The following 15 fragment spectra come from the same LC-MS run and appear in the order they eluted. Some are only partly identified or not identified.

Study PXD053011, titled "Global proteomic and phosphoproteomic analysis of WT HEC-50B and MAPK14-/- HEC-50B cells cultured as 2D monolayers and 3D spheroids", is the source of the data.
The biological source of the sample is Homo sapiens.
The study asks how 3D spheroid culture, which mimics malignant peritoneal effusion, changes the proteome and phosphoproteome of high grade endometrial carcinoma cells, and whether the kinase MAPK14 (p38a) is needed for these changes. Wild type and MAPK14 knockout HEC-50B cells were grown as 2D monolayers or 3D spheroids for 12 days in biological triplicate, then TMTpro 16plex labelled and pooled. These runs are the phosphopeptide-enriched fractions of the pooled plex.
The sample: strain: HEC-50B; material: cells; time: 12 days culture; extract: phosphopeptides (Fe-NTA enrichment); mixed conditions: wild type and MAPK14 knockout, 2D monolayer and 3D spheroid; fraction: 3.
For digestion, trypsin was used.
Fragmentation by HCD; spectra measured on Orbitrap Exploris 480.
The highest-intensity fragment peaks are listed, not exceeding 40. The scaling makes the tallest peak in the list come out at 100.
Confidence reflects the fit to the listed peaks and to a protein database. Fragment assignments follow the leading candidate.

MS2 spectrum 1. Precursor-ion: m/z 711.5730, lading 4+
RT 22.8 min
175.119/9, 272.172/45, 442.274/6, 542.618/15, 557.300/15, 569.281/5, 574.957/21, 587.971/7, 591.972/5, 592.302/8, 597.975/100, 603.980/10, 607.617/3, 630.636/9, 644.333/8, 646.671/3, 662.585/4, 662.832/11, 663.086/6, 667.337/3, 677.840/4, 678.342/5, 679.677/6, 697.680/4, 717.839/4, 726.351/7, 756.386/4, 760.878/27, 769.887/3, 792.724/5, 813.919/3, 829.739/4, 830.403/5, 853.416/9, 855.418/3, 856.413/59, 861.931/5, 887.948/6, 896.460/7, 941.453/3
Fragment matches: [(175.119, "y1"), (272.172, "y2"), (442.274, "b1"), (557.300, "b2"), (569.281, "b8++"), (644.333, "b3"), (813.919, "b12-NH3++"), (856.413, "b5")]
Match: [TMTpro]-HDSPDPSPPRRPQHNS[Phospho]SGAS[Phospho]PR, probability 0.35 / [TMTpro]-HDSPDPSPPRRPQHNSS[Phospho]GAS[Phospho]PR, probability 0.30 / [TMTpro]-HDSPDPS[Phospho]PPRRPQHNSSGAS[Phospho]PR, probability 0.15
The site of the modification is ambiguous.

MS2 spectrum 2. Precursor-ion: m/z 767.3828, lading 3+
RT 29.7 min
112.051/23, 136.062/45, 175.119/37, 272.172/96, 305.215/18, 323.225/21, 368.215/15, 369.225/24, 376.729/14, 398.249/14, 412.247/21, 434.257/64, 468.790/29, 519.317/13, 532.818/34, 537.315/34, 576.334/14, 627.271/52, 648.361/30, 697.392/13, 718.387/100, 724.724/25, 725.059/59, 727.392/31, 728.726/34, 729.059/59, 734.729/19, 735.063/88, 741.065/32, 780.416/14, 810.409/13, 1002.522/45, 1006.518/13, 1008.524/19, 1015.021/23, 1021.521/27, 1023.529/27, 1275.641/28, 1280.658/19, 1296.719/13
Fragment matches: [(175.119, "y1"), (272.172, "y2"), (305.215, "intact tag"), (368.215, "b4-NH3++"), (376.729, "b4++"), (412.247, "b5++"), (468.790, "b6++"), (532.818, "b7++"), (576.334, "b8++"), (648.361, "b10++"), (734.729, "precursor-H3PO4+++"), (780.416, "b13-NH3++"), (810.409, "y8-H3PO4")]
Match: [TMTpro]-RGPHALQSSGPPSTPSS[Phospho]PR, probability 0.65 / [TMTpro]-RGPHALQSSGPPSTPS[Phospho]SPR, probability 0.10 / [TMTpro]-RGPHALQSSGPPST[Phospho]PSSPR, probability 0.05 / [TMTpro]-RGPHALQSSGPPS[Phospho]TPSSPR, probability 0.05
The site of the modification is ambiguous.

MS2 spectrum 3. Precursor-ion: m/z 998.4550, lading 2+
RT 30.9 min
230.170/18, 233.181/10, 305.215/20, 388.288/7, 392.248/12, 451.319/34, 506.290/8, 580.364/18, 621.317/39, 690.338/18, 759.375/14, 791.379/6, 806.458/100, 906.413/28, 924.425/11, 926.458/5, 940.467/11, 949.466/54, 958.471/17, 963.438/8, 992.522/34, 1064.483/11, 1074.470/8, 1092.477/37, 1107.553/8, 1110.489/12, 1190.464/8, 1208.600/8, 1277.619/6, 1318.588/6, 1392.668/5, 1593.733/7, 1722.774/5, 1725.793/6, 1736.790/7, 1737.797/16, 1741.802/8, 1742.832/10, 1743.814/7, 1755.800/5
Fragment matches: [(305.215, "intact tag"), (392.248, "b1"), (451.319, "y1"), (506.290, "b2"), (580.364, "y2"), (621.317, "b3"), (690.338, "b4-H3PO4"), (806.458, "y4"), (906.413, "b6-H3PO4"), (949.466, "precursor-H3PO4++"), (963.438, "b7-H3PO4"), (992.522, "y6"), (1092.477, "b8-H3PO4"), (1107.553, "y7"), (1190.464, "b8"), (1208.600, "y8"), (1277.619, "y9-H3PO4")]
Match: [TMTpro]-SNDS[Phospho]TDGEPEEK[TMTpro], probability 0.95

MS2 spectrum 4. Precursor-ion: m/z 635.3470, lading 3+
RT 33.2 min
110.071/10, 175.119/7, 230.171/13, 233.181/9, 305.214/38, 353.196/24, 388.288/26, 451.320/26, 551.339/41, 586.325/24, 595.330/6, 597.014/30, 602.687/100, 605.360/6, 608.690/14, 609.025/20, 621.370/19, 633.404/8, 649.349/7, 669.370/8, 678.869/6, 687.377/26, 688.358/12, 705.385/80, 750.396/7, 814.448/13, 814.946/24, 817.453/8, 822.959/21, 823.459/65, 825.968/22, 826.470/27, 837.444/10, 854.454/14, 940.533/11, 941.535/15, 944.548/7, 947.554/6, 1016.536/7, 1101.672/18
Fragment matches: [(305.214, "intact tag"), (353.196, "b3++"), (451.320, "y1"), (551.339, "y8-H3PO4++"), (602.687, "precursor-H3PO4+++"), (687.377, "b3-H2O"), (688.358, "b3-NH3"), (705.385, "b3"), (1101.672, "y8-H3PO4")]
Match: [TMTpro]-REDPISAGS[Phospho]RK[TMTpro], probability 0.40 / [TMTpro]-REDPIS[Phospho]AGSRK[TMTpro], probability 0.20
The site of the modification is ambiguous.

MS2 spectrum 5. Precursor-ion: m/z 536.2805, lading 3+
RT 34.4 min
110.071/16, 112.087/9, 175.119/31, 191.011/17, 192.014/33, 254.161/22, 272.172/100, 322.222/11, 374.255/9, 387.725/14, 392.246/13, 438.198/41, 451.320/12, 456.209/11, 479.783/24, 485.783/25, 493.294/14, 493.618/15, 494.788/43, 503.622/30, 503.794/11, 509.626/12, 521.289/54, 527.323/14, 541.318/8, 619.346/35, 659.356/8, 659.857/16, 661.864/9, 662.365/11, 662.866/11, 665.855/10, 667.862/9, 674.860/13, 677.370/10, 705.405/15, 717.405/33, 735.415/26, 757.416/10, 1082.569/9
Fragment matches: [(112.087, "R-NH3 immonium"), (175.119, "y1"), (254.161, "y2-H2O"), (272.172, "y2"), (387.725, "b4++"), (392.246, "b1"), (493.294, "a2"), (494.788, "y9-H3PO4++"), (503.622, "precursor-H3PO4+++"), (521.289, "b2"), (541.318, "b7++"), (619.346, "b9-H3PO4++"), (735.415, "y7-H3PO4"), (757.416, "b4-NH3")]
Match: [TMTpro]-SEPRPPISS[Phospho]PR, probability 0.98

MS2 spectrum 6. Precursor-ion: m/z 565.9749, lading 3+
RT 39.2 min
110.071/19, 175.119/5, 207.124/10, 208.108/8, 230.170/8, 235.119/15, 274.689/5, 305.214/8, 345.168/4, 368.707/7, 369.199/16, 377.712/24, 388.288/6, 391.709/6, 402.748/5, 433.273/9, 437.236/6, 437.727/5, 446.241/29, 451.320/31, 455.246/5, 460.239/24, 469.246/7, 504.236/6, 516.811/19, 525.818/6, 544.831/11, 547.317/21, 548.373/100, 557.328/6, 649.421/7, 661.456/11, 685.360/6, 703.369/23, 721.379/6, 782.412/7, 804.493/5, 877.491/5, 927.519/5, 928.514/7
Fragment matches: [(110.071, "H immonium"), (207.124, "internal-PH-CO"), (235.119, "internal-PH"), (274.689, "y2++"), (305.214, "intact tag"), (433.273, "b1"), (451.320, "y1"), (469.246, "b6-H3PO4++"), (547.317, "b2"), (548.373, "y2"), (661.456, "y3"), (703.369, "b4-H3PO4")]
Match: [TMTpro]-QNSS[Phospho]PHLPK[TMTpro], probability 0.80 / [TMTpro]-QNS[Phospho]SPHLPK[TMTpro], probability 0.15
The site of the modification is ambiguous.

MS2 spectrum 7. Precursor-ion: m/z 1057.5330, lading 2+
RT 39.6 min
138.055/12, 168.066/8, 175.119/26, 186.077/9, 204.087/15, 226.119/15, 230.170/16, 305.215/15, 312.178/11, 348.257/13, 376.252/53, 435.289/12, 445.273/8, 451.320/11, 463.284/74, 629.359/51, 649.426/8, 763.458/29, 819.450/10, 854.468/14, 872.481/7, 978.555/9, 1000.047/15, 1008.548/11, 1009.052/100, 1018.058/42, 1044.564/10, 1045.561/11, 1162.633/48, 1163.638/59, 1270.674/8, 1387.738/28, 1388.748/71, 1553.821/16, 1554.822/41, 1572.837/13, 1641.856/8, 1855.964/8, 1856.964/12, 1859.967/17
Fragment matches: [(175.119, "y1"), (226.119, "internal-PQ"), (305.215, "intact tag"), (312.178, "y2"), (348.257, "a1"), (376.252, "b1"), (435.289, "a2"), (445.273, "b2-H2O"), (463.284, "b2"), (629.359, "b4-H3PO4"), (763.458, "y6"), (854.468, "b6-H3PO4"), (978.555, "y8"), (1008.548, "precursor-H3PO4++"), (1162.633, "y10"), (1163.638, "y10 isotope"), (1387.738, "y12"), (1553.821, "y14-H3PO4")]
Match: [TMTpro]-ASPS[Phospho]PQPSSQPLQIHR, probability 0.90

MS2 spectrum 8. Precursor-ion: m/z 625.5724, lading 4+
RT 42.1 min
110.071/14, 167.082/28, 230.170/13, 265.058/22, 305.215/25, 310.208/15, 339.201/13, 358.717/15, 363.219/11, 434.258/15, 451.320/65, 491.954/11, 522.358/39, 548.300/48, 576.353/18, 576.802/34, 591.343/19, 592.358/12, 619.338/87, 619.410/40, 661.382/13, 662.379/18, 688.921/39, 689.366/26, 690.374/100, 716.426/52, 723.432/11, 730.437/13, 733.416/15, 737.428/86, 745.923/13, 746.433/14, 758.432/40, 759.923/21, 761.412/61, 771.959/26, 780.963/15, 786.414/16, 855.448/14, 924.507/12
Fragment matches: [(265.058, "internal-PS[Phospho]"), (305.215, "intact tag"), (310.208, "y3++"), (434.258, "b1"), (451.320, "y1"), (522.358, "y2"), (548.300, "b2"), (591.343, "a3"), (592.358, "internal-PVRAPA"), (619.338, "b3"), (619.410, "y3"), (662.379, "a4"), (688.921, "y11-H3PO4++"), (690.374, "b4"), (733.416, "a5"), (759.923, "b13-H3PO4++"), (761.412, "b5"), (786.414, "y4")]
Match: [TMTpro]-ENAAAPS[Phospho]PVRAPAPS[Phospho]PAK[TMTpro], probability 0.99

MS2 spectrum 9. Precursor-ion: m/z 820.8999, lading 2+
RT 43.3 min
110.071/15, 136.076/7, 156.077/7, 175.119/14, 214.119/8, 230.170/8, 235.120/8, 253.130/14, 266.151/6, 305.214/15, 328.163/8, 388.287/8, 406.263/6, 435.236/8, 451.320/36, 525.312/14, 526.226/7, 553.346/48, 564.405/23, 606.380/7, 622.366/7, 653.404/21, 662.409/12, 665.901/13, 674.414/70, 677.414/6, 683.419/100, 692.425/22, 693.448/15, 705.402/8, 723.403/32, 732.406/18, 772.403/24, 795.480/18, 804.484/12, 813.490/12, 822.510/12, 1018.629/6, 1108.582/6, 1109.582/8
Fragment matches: [(110.071, "H immonium"), (156.077, "y1"), (235.120, "y2-H2O"), (253.130, "y2"), (305.214, "intact tag"), (406.263, "b1"), (435.236, "y4-H3PO4"), (606.380, "b3"), (677.414, "b4"), (1108.582, "b8"), (1109.582, "b8 isotope")]
Match: [TMTpro]-TLSASTQDLS[Phospho]PH, probability 0.90

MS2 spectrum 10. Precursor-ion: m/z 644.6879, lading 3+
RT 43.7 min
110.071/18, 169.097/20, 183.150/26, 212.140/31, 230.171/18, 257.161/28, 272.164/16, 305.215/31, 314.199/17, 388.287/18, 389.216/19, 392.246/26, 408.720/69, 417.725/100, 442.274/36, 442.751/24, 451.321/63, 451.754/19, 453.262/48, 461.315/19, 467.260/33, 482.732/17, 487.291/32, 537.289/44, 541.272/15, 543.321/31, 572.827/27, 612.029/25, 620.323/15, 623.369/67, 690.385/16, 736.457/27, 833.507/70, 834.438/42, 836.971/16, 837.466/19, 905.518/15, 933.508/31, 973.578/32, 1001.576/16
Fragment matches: [(305.215, "intact tag"), (314.199, "b3-H3PO4++"), (451.321, "y1"), (451.754, "b6-H3PO4++"), (461.315, "b1"), (541.272, "b7-H2O++"), (612.029, "precursor-H3PO4+++"), (623.369, "y3"), (736.457, "y4"), (833.507, "y5"), (1001.576, "b7-H3PO4")]
Match: [TMTpro]-RPS[Phospho]STSVPLGDK[TMTpro], probability 0.75 / [TMTpro]-RPSSTS[Phospho]VPLGDK[TMTpro], probability 0.10 / [TMTpro]-RPSS[Phospho]TSVPLGDK[TMTpro], probability 0.05 / [TMTpro]-RPSST[Phospho]SVPLGDK[TMTpro], probability 0.05
The site of the modification is ambiguous.

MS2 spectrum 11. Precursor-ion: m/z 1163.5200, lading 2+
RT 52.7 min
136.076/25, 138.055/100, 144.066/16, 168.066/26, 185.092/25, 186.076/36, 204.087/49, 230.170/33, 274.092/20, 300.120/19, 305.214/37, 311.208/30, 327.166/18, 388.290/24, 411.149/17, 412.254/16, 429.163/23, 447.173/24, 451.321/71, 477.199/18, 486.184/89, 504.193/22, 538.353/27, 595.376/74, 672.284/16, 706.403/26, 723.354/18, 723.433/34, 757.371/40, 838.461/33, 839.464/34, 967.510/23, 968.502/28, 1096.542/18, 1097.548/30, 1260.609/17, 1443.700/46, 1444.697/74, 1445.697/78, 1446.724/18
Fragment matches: [(136.076, "Y immonium"), (185.092, "internal-PS"), (305.214, "intact tag"), (429.163, "b4-H2O"), (447.173, "b4"), (451.321, "y1"), (477.199, "internal-PSYE"), (486.184, "b5-H2O"), (504.193, "b5"), (538.353, "y2"), (595.376, "y3"), (672.284, "b7-H3PO4"), (706.403, "y4-NH3"), (723.433, "y4"), (838.461, "y5"), (839.464, "y5 isotope"), (967.510, "y6"), (1096.542, "y7"), (1443.700, "y10"), (1444.697, "y10 isotope"), (1445.697, "y10 2nd isotope")]
Match: [Acetyl]-STDTGVS[Phospho]LPSYEEDQGSK[TMTpro], probability 0.98

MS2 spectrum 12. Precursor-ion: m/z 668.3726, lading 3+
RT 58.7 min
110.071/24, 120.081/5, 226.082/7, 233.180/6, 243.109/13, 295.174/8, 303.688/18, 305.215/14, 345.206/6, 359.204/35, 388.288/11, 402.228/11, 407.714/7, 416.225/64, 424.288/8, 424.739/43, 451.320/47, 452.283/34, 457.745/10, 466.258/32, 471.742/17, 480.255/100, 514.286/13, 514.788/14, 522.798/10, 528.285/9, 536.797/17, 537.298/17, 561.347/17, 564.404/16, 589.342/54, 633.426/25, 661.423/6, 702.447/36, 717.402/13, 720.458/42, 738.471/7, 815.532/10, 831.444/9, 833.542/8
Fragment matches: [(110.071, "H immonium"), (120.081, "F immonium"), (243.109, "internal-QN"), (295.174, "b2++"), (305.215, "intact tag"), (359.204, "b3++"), (407.714, "b4-NH3++"), (416.225, "b4++"), (424.288, "a1"), (451.320, "y1"), (452.283, "b1"), (457.745, "y5-NH3++"), (471.742, "b5-NH3++"), (480.255, "b5++"), (528.285, "b6-NH3++"), (536.797, "b6++"), (537.298, "b6++ isotope"), (561.347, "a2"), (564.404, "y2"), (589.342, "b2"), (633.426, "y3-H3PO4"), (717.402, "b3"), (720.458, "y4-H3PO4"), (831.444, "b4"), (833.542, "y5-H3PO4")]
Match: [TMTpro]-FHQNQLLSS[Phospho]LK[TMTpro], probability 0.90 / [TMTpro]-FHQNQLLS[Phospho]SLK[TMTpro], probability 0.10
The site of the modification is ambiguous.

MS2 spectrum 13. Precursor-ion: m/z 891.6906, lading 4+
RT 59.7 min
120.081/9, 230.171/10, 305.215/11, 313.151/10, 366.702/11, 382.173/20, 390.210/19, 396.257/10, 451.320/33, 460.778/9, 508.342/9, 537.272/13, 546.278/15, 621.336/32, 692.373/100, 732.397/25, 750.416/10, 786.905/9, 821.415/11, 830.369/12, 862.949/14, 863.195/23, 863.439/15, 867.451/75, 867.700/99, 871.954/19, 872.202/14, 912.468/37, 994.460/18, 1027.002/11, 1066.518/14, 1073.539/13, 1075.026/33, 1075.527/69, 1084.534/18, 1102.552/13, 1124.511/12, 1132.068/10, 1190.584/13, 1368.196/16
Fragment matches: [(120.081, "F immonium"), (305.215, "intact tag"), (313.151, "internal-PSQ"), (390.210, "y3"), (621.336, "b3"), (692.373, "b4"), (994.460, "y9"), (1073.539, "b8-H2O"), (1075.026, "y20-H3PO4++"), (1075.527, "y10-H2O"), (1190.584, "y11")]
Match: [TMTpro]-MGQAPSQSLLPPAQDQPRS[Phospho]PVPSAFSDQSR, probability 0.55

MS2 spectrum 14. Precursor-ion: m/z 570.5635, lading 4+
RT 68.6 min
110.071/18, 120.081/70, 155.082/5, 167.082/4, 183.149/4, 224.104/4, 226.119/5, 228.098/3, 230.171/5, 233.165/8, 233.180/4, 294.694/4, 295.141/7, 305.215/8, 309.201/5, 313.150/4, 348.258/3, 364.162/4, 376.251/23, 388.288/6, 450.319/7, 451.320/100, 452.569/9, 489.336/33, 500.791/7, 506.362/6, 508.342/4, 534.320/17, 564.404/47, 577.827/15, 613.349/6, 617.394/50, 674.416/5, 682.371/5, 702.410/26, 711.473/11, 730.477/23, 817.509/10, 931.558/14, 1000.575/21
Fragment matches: [(120.081, "F immonium"), (155.082, "internal-PG"), (226.119, "internal-PGA"), (305.215, "intact tag"), (313.150, "internal-PGAS"), (348.258, "a1"), (376.251, "b1"), (451.320, "y1"), (489.336, "b2"), (564.404, "y2"), (617.394, "b3"), (711.473, "y3"), (730.477, "b4"), (817.509, "b5"), (931.558, "b6"), (1000.575, "b7-H3PO4")]
Match: [TMTpro]-ALQLSNS[Phospho]PGASSAFLK[TMTpro], probability 0.98

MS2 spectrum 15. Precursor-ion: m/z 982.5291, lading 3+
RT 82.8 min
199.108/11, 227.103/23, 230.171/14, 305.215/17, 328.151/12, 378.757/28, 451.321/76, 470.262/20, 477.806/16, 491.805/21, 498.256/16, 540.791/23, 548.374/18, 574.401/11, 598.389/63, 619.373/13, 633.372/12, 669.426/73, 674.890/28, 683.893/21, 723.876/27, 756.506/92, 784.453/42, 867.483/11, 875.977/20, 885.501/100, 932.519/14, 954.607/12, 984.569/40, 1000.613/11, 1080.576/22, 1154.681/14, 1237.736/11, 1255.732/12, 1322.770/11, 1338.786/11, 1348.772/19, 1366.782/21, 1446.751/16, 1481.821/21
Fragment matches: [(199.108, "internal-TP"), (227.103, "internal-PE"), (305.215, "intact tag"), (328.151, "internal-TPE"), (378.757, "b4-H3PO4++"), (451.321, "y1"), (491.805, "b6-H3PO4++"), (498.256, "internal-PETGL"), (540.791, "b6++"), (574.401, "b2"), (598.389, "y2"), (633.372, "b8-H3PO4++"), (669.426, "y3"), (683.893, "b9-H3PO4++"), (723.876, "b9-H2O++"), (756.506, "b4-H3PO4"), (784.453, "y4"), (867.483, "y5-H2O"), (875.977, "b13-H3PO4++"), (885.501, "y5"), (932.519, "b14-H3PO4++"), (984.569, "y6"), (1080.576, "b6"), (1154.681, "y8"), (1255.732, "y9"), (1366.782, "b9-H3PO4"), (1446.751, "b9-H2O"), (1481.821, "y11")]
Match: [TMTpro]-IRLS[Phospho]PEPWTPETGLVTDAFK[TMTpro], probability 0.99